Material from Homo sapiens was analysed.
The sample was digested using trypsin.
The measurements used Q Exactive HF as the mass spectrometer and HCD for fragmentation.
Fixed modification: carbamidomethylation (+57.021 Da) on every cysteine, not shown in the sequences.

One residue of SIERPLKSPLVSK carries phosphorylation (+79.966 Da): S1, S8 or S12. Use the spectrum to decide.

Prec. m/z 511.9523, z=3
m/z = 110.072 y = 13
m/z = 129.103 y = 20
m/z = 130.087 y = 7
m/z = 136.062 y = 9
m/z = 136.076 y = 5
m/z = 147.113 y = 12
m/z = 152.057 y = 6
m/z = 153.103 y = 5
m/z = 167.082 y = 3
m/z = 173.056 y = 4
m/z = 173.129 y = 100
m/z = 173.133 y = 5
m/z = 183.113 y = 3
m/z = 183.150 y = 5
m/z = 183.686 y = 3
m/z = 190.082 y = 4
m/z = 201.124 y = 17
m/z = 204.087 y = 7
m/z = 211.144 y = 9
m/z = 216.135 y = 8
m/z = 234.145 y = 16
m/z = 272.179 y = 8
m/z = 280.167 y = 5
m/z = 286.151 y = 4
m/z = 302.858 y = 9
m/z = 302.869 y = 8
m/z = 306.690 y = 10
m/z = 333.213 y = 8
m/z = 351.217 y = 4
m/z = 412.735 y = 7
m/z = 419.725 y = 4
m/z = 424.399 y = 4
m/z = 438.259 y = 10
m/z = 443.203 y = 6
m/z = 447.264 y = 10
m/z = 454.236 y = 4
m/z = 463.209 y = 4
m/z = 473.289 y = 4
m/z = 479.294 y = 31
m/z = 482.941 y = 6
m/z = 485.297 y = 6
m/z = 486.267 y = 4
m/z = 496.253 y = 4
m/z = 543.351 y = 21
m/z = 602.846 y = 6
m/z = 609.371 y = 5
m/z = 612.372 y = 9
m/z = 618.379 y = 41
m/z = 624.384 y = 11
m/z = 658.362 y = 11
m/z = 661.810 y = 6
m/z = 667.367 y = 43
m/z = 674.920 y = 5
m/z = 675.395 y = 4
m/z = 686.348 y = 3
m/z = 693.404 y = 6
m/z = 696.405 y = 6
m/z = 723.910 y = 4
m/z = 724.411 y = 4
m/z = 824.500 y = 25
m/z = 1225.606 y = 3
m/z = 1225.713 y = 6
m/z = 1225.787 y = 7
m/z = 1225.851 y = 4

Localization to S8 is in line with y2 at 234.145, y3 at 333.213 and y5 at 543.351; localization to S12 is not. Ion evidence (b2 at 201.124, y11^2 at 667.367 and b7 at 824.500) fits S8, not S1. The peptide is SIERPLKS(ph)PLVSK, with the modification on S8.

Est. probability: 99%
Explained peaks: {"147.113": "y1", "234.145": "y2", "333.213": "y3", "543.351": "y5", "272.179": "y5^2", "419.725": "y7^2", "602.846": "y10^2", "667.367": "y11^2", "723.910": "y12^2", "482.941": "y12^3", "201.124": "b2", "486.267": "b4", "696.405": "b6", "824.500": "b7", "496.253": "b8^2", "129.103": "y1-18", "130.087": "y1-17", "216.135": "y2-18", "612.372": "y6-98", "306.690": "y6-98^2", "618.379": "y11-98^2", "658.362": "y11-18^2", "674.920": "y12-98^2", "183.113": "b2-18", "447.264": "b8-98^2", "173.129": "a2", "479.294": "p-98^3", "183.150": "int PL-28", "211.144": "int PL", "286.151": "int ER", "724.411": "y12^2+i"}